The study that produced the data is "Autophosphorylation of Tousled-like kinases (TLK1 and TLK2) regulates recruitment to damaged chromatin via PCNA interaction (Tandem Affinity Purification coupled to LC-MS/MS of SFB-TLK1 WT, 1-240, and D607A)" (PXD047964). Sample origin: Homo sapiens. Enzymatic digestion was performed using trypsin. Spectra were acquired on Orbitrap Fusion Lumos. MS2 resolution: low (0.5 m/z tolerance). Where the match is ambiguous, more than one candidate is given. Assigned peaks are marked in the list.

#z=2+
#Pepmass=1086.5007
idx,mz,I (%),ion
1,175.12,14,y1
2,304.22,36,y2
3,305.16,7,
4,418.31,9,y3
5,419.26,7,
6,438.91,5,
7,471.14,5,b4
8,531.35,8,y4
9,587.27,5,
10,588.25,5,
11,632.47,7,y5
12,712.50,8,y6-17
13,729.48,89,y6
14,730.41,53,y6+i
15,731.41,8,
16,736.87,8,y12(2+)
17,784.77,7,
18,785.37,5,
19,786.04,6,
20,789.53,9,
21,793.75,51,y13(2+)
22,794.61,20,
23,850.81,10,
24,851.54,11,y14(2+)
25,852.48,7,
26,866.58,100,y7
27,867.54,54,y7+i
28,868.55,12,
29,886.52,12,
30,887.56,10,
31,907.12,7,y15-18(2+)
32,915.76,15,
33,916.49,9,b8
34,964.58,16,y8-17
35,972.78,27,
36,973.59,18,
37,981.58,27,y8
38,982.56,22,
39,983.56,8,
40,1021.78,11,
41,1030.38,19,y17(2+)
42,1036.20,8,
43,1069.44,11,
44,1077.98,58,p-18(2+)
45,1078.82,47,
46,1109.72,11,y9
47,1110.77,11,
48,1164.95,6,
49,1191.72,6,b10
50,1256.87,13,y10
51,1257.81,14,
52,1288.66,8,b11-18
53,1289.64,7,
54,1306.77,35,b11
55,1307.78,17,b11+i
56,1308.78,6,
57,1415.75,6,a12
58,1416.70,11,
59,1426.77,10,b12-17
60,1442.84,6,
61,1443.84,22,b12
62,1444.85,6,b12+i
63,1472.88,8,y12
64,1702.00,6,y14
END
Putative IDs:
#1 INNEDNSQ(deam)FKDHPTLNER [leaning, 80%]
#2 INNEDN(deam)SQFKDHPTLNER [doubtful, 5%]
Protein's organism: Homo sapiens